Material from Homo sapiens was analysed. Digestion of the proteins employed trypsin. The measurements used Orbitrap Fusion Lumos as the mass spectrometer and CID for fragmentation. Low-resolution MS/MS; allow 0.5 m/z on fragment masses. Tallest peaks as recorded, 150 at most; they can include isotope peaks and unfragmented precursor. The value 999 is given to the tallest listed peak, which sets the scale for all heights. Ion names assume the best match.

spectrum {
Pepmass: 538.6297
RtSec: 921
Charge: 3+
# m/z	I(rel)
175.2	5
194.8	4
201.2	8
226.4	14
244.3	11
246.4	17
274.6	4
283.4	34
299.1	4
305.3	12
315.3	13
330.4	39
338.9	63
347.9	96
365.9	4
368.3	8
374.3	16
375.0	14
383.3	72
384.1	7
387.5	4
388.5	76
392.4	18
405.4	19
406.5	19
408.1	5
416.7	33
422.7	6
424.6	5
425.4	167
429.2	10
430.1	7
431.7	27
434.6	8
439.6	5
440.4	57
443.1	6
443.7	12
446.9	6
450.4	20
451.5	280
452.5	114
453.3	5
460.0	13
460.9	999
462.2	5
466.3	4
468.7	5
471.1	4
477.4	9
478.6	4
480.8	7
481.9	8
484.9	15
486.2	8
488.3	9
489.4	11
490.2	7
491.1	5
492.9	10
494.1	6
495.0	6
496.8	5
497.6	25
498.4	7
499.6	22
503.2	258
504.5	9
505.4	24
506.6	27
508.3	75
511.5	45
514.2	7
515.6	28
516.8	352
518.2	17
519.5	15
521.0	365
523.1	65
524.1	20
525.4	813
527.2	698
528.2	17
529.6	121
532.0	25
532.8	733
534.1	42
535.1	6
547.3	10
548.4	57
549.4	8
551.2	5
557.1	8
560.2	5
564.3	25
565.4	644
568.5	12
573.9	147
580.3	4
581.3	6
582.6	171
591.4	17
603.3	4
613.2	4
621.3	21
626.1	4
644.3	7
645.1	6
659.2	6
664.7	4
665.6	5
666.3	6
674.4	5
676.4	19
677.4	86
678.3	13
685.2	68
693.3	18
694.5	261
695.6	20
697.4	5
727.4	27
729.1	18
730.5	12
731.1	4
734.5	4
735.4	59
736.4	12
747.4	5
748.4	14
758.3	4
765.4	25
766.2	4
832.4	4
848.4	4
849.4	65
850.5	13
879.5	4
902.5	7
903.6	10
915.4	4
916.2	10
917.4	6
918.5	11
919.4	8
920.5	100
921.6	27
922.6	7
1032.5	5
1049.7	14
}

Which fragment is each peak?
451.5  y1
565.4  y2
283.4  y2 2+
694.5  y3
347.9  y3 2+
765.4  y4
383.3  y4 2+
440.4  y5 2+
497.6  y6 2+
621.3  b3
735.4  b4
849.4  b5
425.4  b5 2+
920.5  b6
460.9  b6 2+
525.4  b7 2+
582.6  b8 2+
548.4  y2-NH3
677.4  y3-NH3
532.8  precursor-H2O 3+
452.5  y1 isotope
549.4  y2-NH3 isotope
678.3  y3-NH3 isotope
695.6  y3 isotope
736.4  b4 isotope
766.2  y4 isotope
850.5  b5 isotope
921.6  b6 isotope

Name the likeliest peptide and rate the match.
(+304.21)-TQSNNAENK(+304.21), 99%